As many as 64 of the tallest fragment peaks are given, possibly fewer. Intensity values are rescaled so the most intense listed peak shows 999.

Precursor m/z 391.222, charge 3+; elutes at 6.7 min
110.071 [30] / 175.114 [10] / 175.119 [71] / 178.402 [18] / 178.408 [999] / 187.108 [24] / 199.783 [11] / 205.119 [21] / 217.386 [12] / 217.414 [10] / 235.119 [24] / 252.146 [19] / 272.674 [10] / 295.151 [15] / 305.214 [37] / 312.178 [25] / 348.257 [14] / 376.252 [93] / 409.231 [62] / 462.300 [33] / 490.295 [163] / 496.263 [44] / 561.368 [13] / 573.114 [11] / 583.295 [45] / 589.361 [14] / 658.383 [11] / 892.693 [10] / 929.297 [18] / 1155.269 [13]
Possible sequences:
1) (tmtpro)-ANVSSPHR (near certain)
Modifications: a TMTpro tag on the N-terminus
Chemical formula: C43[13C]7H83N15[15N]2O15
Calculated mass: 1170.6430 Da
Explained intensity: 37%
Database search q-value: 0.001
From protein: Proteasome inhibitor PI31 subunit (PSMF1, Q92530)
Location: 149-156
Organism: Homo sapiens
Annotated peaks: immonium H 110.071 | y1 175.119 | y3 2+ 205.119 | y2-NH3 295.151 | whole tag 305.214 | y2 312.178 | a1 348.257 | b1 376.252 | y3 409.231 | a2 462.300 | b2 490.295 | y4 496.263 | a3 561.368 | y5 583.295 | b3 589.361 | b4-H2O 658.383

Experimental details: Biological source: Homo sapiens. Digestion of the proteins employed trypsin. Setup: Orbitrap Fusion Lumos, HCD.